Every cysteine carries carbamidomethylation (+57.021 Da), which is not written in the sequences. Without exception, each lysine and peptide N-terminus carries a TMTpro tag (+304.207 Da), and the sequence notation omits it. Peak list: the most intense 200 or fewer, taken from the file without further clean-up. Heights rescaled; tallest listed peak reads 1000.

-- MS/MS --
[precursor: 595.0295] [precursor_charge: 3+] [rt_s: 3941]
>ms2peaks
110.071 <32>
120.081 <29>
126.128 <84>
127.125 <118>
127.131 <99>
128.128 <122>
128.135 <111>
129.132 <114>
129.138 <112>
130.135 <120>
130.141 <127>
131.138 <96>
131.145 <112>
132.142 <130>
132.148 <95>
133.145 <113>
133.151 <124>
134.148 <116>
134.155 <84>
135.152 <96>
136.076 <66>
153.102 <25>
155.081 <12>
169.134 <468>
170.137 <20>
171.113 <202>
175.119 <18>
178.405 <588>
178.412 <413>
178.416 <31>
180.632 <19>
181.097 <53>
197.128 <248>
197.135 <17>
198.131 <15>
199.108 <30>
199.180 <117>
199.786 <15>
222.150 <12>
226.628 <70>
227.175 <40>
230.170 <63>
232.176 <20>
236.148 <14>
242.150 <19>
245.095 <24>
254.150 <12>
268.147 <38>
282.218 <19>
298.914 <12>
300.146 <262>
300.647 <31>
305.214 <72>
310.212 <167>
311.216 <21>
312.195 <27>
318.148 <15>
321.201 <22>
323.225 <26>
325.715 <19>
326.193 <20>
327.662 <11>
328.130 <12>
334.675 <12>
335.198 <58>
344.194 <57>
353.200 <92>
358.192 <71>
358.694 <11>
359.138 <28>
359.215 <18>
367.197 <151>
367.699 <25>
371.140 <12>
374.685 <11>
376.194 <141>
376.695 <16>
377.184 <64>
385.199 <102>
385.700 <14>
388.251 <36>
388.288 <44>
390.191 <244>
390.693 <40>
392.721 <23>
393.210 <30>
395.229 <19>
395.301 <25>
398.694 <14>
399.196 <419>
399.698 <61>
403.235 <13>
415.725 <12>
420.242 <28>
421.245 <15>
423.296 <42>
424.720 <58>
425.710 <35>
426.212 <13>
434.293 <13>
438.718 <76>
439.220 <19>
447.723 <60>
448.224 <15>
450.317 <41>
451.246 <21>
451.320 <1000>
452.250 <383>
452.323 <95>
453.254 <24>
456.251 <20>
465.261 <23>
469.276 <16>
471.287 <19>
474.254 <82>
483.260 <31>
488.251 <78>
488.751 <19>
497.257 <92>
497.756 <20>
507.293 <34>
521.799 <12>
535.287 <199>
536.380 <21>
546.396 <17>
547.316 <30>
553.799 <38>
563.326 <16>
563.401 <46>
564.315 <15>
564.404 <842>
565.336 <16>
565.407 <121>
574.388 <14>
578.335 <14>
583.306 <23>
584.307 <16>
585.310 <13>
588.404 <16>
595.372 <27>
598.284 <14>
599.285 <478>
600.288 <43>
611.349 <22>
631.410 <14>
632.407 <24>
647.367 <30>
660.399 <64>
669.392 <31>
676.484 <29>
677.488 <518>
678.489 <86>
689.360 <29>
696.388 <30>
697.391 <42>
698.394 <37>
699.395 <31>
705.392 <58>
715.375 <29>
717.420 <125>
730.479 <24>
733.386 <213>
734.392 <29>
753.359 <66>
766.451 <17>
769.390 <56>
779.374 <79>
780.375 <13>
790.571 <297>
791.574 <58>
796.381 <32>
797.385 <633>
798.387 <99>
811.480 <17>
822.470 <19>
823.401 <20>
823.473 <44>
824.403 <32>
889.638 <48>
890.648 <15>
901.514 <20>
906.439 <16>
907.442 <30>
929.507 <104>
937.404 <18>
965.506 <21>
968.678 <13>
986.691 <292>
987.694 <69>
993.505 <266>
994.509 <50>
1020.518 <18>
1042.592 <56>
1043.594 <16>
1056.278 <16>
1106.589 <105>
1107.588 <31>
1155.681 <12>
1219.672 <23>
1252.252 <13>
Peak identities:
  126.128 reporter
  127.125 reporter
  127.131 reporter
  128.128 reporter
  128.135 reporter
  129.132 reporter
  129.138 reporter
  130.135 reporter
  130.141 reporter
  131.138 reporter
  131.145 reporter
  132.142 reporter
  132.148 reporter
  133.145 reporter
  133.151 reporter
  134.148 reporter
  134.155 reporter
  135.152 reporter
  169.134 int. PV-CO
  170.137 int. PV-CO 13C
  171.113 int. PT-CO
  181.097 int. PT-H2O
  197.128 int. PV
  198.131 int. PV 13C
  199.108 int. PT
  199.180 int. IL-CO
  227.175 int. IL
  245.095 int. M(ox)P
  305.214 cleaved tag
  310.212 int. PVI
  311.216 int. PVI 13C
  395.229 int. PTPV
  423.296 int. PVIL
  434.293 y1-NH3
  451.320 y1
  452.250 b1
  452.323 y1 13C
  453.254 b1 13C
  535.287 b2-CH4SO
  536.380 int. PVILL
  546.396 y2-H2O
  564.404 y2
  565.407 y2 13C
  599.285 b2
  600.288 b2 13C
  677.488 y3
  678.489 y3 13C
  733.386 b4-CH4SO
  734.392 b4-CH4SO 13C
  769.390 a4
  779.374 b4-H2O
  780.375 b4-H2O 13C
  790.571 y4
  791.574 y4 13C
  797.385 b4
  798.387 b4 13C
  889.638 y5
  890.648 y5 13C
  929.507 b6-CH4SO
  965.506 a6
  986.691 y6
  987.694 y6 13C
  993.505 b6
  994.509 b6 13C
  1042.592 b7-CH4SO
  1043.594 b7-CH4SO 13C
  1106.589 b7
  1107.588 b7 13C
  1155.681 b8-CH4SO
  1219.672 b8
Leading candidate: M(ox)M(ox)PTPVILLK (prob. 0.99)
Chemical formula: C69[13C]14H145N13[15N]4O20S2
Mass error: +1.3 ppm
Share of listed intensity explained: 62%
Cleavages seen: 8 of 9
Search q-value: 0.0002
Organism: Homo sapiens
Order not fixed by the main ion series: P3-T4

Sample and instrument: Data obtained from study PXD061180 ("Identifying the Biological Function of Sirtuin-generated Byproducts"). The material is from Homo sapiens. Conditions of this sample: strain: HCT116; material: cell lysate; extract: soluble fraction after 48-58 °C heat gradient; multiplexed treatments: water control, O-acetyl-ADP-ribose, ADP-ribose, nicotinamide, NAD, AMP (1 mM each). enzyme=trypsin. Fragmentation was carried out by HCD, with Orbitrap Fusion Lumos as the instrument.